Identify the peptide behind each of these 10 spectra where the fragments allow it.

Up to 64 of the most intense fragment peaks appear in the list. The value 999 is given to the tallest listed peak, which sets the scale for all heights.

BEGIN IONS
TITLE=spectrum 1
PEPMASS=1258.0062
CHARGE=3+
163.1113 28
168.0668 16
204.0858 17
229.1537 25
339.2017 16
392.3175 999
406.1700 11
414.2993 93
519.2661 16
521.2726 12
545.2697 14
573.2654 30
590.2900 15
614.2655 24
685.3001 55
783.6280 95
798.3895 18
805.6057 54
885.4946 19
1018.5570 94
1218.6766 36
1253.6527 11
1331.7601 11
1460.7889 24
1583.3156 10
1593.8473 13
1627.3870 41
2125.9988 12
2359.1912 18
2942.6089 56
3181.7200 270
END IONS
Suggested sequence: NSFGLAPAAPLQVHAPLSPN(+0.98)QTVEISLPLSTVGSVMK
Estimated probability: 55%
Close rivals: NSFGLAPAAPLQVHAPLSPNQ(+0.98)TVEISLPLSTVGSVMK - 15%; NSFGLAPAAPLQVHAPLSPNQTVEISLPLSTVGSVMK at M+1 - 5%; something else - 25%
Assignments under the best match: 406.1700 -> b4, 519.2661 -> b5, 521.2726 -> y5, 573.2654 -> b6-NH3, 590.2900 -> b6, 1018.5570 -> y10, 1218.6766 -> y12, 1253.6527 -> y24++, 1331.7601 -> y13, 1460.7889 -> y14, 1583.3156 -> y31-NH3++, 1627.3870 -> y32++

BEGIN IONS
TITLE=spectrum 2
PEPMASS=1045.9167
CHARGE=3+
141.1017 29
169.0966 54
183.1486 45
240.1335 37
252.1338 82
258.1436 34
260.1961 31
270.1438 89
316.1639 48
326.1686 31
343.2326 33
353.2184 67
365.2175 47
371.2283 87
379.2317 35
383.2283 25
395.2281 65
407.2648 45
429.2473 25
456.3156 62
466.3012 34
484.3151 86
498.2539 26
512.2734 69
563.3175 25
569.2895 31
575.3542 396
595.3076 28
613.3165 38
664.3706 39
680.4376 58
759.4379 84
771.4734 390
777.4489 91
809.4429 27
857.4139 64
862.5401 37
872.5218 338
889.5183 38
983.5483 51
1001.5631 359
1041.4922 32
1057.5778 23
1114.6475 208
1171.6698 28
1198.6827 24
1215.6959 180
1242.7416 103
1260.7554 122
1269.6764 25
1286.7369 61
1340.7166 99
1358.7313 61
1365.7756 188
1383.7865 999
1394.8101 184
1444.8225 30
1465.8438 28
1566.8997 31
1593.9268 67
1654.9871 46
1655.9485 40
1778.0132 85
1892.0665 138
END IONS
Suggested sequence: LGSLLPVLS(+79.97)PTSLPSPLPATLETPVPAFLK
Estimated probability: 90%
Modified residues: phosphorylation on S9; Intensity explained: 83%; Cleavages seen: 17 of 29; Protein's organism: Homo sapiens; Stretches of unproven order: L1-S3, P6-V7, L8-P10, T11-L13, P14-S15, P16-L17, P24-V25, P26-A27, L29-K30
Assignments: 141.1017 -> internal-PA-CO, 169.0966 -> internal-PA, 240.1335 -> b3-H2O, 252.1338 -> internal-PAT-H2O, 258.1436 -> b3, 260.1961 -> y2, 270.1438 -> internal-PAT, 316.1639 -> internal-PAF, 343.2326 -> a4, 353.2184 -> b4-H2O, 365.2175 -> internal-PVPA, 371.2283 -> b4, 379.2317 -> internal-PLPA, 383.2283 -> internal-LPAT, 395.2281 -> internal-LPSP, 407.2648 -> y3, 429.2473 -> internal-PAFL, 456.3156 -> a5, 466.3012 -> b5-H2O, 484.3151 -> b5, 512.2734 -> internal-PATLE, 563.3175 -> internal-PSPLPA, 575.3542 -> y5, 613.3165 -> internal-PATLET, 680.4376 -> b7, 771.4734 -> y7, 862.5401 -> b9-H3PO4, 872.5218 -> y8, 889.5183 -> y17++, 983.5483 -> y9-H2O, 1001.5631 -> y9, 1057.5778 -> b10, 1114.6475 -> y10, 1198.6827 -> y11-NH3, 1215.6959 -> y11, 1260.7554 -> b13-H3PO4, 1269.6764 -> y24-NH3++, 1286.7369 -> y12, 1340.7166 -> b13-H2O, 1358.7313 -> b13, 1365.7756 -> y13-H2O, 1383.7865 -> y13, 1444.8225 -> b15-H3PO4, 1593.9268 -> y15, 1654.9871 -> b17-H3PO4, 1778.0132 -> y17

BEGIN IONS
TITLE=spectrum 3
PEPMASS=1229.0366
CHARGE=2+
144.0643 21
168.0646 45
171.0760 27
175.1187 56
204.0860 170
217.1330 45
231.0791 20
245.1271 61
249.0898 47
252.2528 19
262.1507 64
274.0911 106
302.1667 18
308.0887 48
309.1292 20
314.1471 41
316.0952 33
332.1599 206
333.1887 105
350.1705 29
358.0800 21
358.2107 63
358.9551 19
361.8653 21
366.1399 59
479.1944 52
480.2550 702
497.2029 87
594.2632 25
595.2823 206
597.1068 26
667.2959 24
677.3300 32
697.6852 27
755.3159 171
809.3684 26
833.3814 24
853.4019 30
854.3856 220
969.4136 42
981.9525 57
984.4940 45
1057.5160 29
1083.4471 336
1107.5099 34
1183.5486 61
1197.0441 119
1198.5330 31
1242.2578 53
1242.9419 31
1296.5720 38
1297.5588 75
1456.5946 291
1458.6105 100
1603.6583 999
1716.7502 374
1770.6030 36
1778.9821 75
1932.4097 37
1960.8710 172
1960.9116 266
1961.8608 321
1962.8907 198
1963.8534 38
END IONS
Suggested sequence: FTTM(+15.99)PFLFC(+57.02)NVNDVC(+57.02)N(+0.98)FASR
Estimated probability: 99%
Modified residues: oxidation on M4, carbamidomethylation on C9, carbamidomethylation on C15 and deamidation on N16; Intensity explained: 70%; Cleavages seen: 16 of 19; Protein's organism: Homo sapiens; Stretches of unproven order: F1-T3, N10-V11
Assignments: 175.1187 -> y1, 231.0791 -> internal-TM(+15.99)-H2O, 245.1271 -> y2-NH3, 249.0898 -> internal-TM(+15.99), 262.1507 -> y2, 332.1599 -> b3-H2O, 333.1887 -> y3, 350.1705 -> b3, 358.2107 -> internal-PFL, 479.1944 -> b4-H2O, 480.2550 -> y4, 497.2029 -> b4, 594.2632 -> b5, 595.2823 -> y5, 677.3300 -> b6-CH4SO, 755.3159 -> y6, 854.3856 -> y7, 969.4136 -> y8, 1083.4471 -> y9, 1197.0441 -> precursor-CH4SO++, 1296.5720 -> y11, 1456.5946 -> y12, 1603.6583 -> y13, 1716.7502 -> y14, 1960.8710 -> y16, 1961.8608 -> y16 13C

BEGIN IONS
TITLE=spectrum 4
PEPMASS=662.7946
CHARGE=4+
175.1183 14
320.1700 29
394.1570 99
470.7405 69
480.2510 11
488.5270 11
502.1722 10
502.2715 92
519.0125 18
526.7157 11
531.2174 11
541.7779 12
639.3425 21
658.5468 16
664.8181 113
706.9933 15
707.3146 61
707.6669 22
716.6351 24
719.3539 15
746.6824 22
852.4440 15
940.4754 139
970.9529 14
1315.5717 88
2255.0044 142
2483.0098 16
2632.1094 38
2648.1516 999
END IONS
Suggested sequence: C(+39.99)LHHTEGPHC(+57.02)AHC(+57.02)KPGFHGQAAR
Estimated probability: 40%
Close rivals: something else - 60%
Assignments: 175.1183 -> y1, 320.1700 -> y6++, 394.1570 -> b3, 470.7405 -> y9++, 502.2715 -> y5, 526.7157 -> b9++, 531.2174 -> b4, 639.3425 -> y6, 658.5468 -> precursor-NH3++++, 940.4754 -> y9, 2255.0044 -> y20, 2648.1516 -> precursor

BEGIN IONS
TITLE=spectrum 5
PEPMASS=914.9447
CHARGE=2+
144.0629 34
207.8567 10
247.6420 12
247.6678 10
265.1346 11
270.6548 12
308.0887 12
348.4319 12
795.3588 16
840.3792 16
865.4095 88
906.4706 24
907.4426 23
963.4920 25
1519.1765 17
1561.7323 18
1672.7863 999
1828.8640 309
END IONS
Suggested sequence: VGPP(+15.99)GP(+15.99)SGNAGPP(+15.99)GPP(+15.99)GPAGK
Estimated probability: 15%
Close rivals: VGP(+15.99)P(+15.99)GPSGNAGPP(+15.99)GPP(+15.99)GPAGK - 15%; something else - 70%
Localization is not certain.
Assignments under the best match: 795.3588 -> b9, 865.4095 -> y20++, 906.4706 -> y10, 963.4920 -> y11, 1672.7863 -> y19

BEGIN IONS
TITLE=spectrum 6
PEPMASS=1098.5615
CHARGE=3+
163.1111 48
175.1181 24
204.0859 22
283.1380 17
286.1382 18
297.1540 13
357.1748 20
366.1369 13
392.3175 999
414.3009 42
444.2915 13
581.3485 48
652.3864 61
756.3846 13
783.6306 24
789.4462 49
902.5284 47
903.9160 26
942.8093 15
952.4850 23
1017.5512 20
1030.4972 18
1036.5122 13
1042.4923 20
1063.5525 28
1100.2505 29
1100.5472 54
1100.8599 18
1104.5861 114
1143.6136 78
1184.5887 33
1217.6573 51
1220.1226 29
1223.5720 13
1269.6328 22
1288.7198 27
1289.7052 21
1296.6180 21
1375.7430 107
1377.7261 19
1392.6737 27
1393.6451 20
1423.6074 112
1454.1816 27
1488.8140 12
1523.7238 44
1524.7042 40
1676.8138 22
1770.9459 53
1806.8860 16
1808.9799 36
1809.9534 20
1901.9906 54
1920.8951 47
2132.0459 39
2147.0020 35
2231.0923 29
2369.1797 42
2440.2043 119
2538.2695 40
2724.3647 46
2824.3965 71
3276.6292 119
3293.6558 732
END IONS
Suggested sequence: VADALTNAVAHVDDMPNALSALSDLHAHK(+27.99)LR
Estimated probability: 90%
Modified residues: formylation on K29; Intensity explained: 46%; Cleavages seen: 22 of 30; Protein's organism: Homo sapiens; Stretches of unproven order: V1-D3, T6-A8, P16-A18, K29-L30
Assignments: 175.1181 -> y1, 283.1380 -> internal-PNA, 286.1382 -> b3, 357.1748 -> b4, 444.2915 -> y3, 581.3485 -> y4, 652.3864 -> y5, 756.3846 -> b8, 789.4462 -> y6, 902.5284 -> y7, 1017.5512 -> y8, 1030.4972 -> b21-NH3++, 1063.5525 -> b11, 1104.5861 -> y9, 1184.5887 -> y21++, 1217.6573 -> y10, 1220.1226 -> y22++, 1269.6328 -> y23++, 1288.7198 -> y11, 1375.7430 -> y12, 1392.6737 -> b14, 1488.8140 -> y13, 1523.7238 -> b15, 1770.9459 -> y16, 1901.9906 -> y17, 2132.0459 -> y19, 2231.0923 -> y20, 2538.2695 -> y23, 2824.3965 -> y26, 3293.6558 -> precursor

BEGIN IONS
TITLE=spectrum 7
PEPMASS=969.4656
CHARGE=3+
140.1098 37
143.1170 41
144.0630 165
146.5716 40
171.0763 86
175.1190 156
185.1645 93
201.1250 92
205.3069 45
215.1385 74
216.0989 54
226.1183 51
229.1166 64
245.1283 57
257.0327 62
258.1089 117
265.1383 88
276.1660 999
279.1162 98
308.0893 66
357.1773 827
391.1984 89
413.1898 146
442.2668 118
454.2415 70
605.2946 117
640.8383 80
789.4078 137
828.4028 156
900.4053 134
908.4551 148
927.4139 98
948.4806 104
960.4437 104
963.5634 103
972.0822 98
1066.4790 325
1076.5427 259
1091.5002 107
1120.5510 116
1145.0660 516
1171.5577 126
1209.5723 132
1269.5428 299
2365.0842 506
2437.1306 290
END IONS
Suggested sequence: VEQIAAIAQELNELDYYDSHNVN(+0.98)TR
Estimated probability: 90%
Modified residues: deamidation on N23; Intensity explained: 43%; Cleavages seen: 10 of 24; Protein's organism: Homo sapiens; Stretches of unproven order: V1-E2, A5-I7, A8-E10, L11-D15, Y16-D18, S19-V22
Assignments: 175.1190 -> y1, 201.1250 -> a2, 229.1166 -> b2, 258.1089 -> internal-EQ, 276.1660 -> y2, 357.1773 -> b3, 391.1984 -> y3, 828.4028 -> y7, 927.4139 -> y15++, 1091.5002 -> y18++, 1269.5428 -> y10, 2437.1306 -> y21

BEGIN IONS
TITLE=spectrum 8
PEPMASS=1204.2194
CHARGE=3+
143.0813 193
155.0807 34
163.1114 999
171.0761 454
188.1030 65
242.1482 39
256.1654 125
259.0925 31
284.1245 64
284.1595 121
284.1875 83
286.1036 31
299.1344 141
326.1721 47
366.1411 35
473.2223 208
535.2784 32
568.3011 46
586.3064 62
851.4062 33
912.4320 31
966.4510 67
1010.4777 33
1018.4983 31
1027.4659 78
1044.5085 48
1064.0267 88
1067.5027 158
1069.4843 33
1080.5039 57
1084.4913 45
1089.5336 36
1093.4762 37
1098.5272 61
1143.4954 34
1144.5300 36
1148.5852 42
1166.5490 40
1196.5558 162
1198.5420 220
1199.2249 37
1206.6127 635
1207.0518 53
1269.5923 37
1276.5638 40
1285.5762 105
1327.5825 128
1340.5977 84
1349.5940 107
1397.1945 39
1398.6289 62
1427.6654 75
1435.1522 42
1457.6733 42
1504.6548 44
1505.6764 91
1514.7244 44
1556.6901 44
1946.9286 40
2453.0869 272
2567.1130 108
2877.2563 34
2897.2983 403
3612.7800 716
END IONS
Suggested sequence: LTEELQTVEN(+0.98)GYHDNPTLEVMETSSEMQEKK
Estimated probability: 60%
Close rivals: LTEELQ(+0.98)TVENGYHDNPTLEVMETSSEMQEKK - 25%
Protein's organism: Homo sapiens
Assignments under the best match: 326.1721 -> b3-H2O, 473.2223 -> b4, 568.3011 -> b5-H2O, 586.3064 -> b5, 966.4510 -> y8, 1067.5027 -> y9, 1084.4913 -> b19-NH3++, 1196.5558 -> y10, 1198.5420 -> y20++, 1327.5825 -> y11, 1398.6289 -> y24++, 1504.6548 -> y26-NH3++, 2453.0869 -> y21, 2897.2983 -> y25

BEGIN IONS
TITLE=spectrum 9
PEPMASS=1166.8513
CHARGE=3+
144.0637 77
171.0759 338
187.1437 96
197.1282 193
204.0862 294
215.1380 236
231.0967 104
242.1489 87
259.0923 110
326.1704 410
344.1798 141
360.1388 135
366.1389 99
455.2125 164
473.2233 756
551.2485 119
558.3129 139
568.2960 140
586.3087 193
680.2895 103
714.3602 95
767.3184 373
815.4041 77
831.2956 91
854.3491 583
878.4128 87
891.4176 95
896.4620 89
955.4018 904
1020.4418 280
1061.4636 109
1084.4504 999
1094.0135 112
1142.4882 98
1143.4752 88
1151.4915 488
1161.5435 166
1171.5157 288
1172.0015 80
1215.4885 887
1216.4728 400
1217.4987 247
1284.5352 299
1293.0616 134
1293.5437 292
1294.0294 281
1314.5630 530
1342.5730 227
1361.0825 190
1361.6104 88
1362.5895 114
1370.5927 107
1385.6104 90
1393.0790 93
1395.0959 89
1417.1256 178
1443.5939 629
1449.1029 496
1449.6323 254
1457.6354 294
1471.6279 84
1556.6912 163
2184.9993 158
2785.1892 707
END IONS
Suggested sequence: LTEELQTVEN(+0.98)GYHDNPTLEVMETSSEM(+15.99)QEK
Estimated probability: 90%
Close rivals: LTEELQTVENGYHDN(+0.98)PTLEVMETSSEM(+15.99)QEK - 10%
Localization is not certain.
Modified residues: deamidation on N10 and oxidation on M27; Intensity explained: 69%; Cleavages seen: 18 of 29; Protein's organism: Homo sapiens; Stretches of unproven order: L1-T2, E9-G11, Y12-T17, M27-K30
Assignments under the best match: 187.1437 -> a2, 197.1282 -> b2-H2O, 215.1380 -> b2, 231.0967 -> internal-TE, 242.1489 -> internal-LQ, 259.0923 -> internal-EE, 326.1704 -> b3-H2O, 344.1798 -> b3, 360.1388 -> internal-TEE, 455.2125 -> b4-H2O, 473.2233 -> b4, 551.2485 -> y4, 558.3129 -> a5, 568.2960 -> b5-H2O, 586.3087 -> b5, 680.2895 -> y5, 714.3602 -> b6, 767.3184 -> y6, 815.4041 -> b7, 854.3491 -> y7, 896.4620 -> b8-H2O, 955.4018 -> y8, 1020.4418 -> y9-CH4SO, 1084.4504 -> y9, 1142.4882 -> y19++, 1151.4915 -> y10-CH4SO, 1215.4885 -> y10, 1284.5352 -> y22-NH3++, 1293.0616 -> y22++, 1314.5630 -> y11, 1342.5730 -> y23++, 1361.6104 -> b12-NH3, 1393.0790 -> y24++, 1443.5939 -> y12, 1556.6912 -> y13, 2184.9993 -> b19, 2785.1892 -> y24

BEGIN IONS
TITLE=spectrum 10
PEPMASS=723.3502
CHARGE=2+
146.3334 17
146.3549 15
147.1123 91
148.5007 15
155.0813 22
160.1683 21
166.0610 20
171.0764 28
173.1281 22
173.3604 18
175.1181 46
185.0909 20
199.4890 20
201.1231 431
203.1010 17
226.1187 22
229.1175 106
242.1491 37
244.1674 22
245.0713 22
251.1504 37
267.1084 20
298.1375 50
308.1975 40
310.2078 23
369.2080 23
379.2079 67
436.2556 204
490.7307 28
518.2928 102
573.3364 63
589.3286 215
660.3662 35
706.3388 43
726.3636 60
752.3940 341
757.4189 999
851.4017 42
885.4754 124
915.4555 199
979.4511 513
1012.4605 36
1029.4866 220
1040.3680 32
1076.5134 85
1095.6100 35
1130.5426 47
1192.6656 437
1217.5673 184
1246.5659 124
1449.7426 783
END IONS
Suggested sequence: DISTNYYASQK(+27.99)K
Estimated probability: 80%
Close rivals: something else - 20%
Assignments: 147.1123 -> y1, 201.1231 -> a2, 229.1175 -> b2, 298.1375 -> b3-H2O, 518.2928 -> y4, 589.3286 -> y5, 752.3940 -> y6, 915.4555 -> y7, 1012.4605 -> y8-NH3, 1029.4866 -> y8, 1130.5426 -> y9, 1217.5673 -> y10

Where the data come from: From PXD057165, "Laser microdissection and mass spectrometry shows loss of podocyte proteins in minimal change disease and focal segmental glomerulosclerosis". Sample organism: Homo sapiens. Observational proteomic study comparing podocyte proteins in laser-microdissected glomeruli from kidney biopsies of adults with minimal change disease and primary focal segmental glomerulosclerosis against membranous nephropathy (proteinuric control) and time-zero kidney transplant biopsies (nonproteinuric control). Each case was processed and analysed separately by label-free LC-MS/MS. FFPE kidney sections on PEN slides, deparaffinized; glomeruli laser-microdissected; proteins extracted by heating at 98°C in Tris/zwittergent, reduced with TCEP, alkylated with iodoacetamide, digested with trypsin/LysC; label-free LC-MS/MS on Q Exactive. Digestion: trypsin. Data acquired on Q Exactive.